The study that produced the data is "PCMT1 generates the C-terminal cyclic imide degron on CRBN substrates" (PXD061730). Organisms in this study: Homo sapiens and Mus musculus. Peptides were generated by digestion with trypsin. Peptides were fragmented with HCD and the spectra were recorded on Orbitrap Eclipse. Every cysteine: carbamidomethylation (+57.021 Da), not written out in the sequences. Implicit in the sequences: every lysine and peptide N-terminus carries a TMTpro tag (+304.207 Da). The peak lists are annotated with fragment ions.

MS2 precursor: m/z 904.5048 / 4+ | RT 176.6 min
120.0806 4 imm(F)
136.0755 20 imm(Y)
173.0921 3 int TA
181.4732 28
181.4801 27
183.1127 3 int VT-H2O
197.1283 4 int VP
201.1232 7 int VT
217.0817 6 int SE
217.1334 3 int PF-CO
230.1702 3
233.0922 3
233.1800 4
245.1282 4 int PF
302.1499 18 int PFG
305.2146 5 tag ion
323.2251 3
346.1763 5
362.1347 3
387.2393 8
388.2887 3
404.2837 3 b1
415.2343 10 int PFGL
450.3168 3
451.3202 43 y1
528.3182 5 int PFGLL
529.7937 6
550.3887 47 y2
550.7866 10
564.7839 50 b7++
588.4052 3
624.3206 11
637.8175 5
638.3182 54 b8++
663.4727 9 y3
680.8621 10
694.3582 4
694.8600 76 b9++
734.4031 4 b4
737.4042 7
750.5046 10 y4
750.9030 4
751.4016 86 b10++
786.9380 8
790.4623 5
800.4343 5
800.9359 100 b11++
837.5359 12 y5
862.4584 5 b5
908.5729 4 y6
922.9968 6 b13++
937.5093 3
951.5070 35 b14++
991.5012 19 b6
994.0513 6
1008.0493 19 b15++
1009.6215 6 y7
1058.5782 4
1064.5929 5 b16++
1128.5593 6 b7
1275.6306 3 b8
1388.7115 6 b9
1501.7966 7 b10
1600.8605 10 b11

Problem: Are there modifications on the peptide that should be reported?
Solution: Nope.

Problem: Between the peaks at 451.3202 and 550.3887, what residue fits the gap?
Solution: The peaks are 99.0685 apart, matching valine (V) with residue mass 99.0684.

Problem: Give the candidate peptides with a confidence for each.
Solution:
* VNSEQEHFLIVPFGLLYSEVTASSLVK, high, 99%

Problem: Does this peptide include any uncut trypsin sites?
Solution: It has none.

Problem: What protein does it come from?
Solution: Alpha-adducin (ADD1, P35611, Homo sapiens), residues 173 to 199; number of other genes with the same peptide: 1.

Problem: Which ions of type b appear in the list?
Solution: b1, b4, b5, b6, b7, b8, b9, b10, b11, b13, b14, b15 and b16.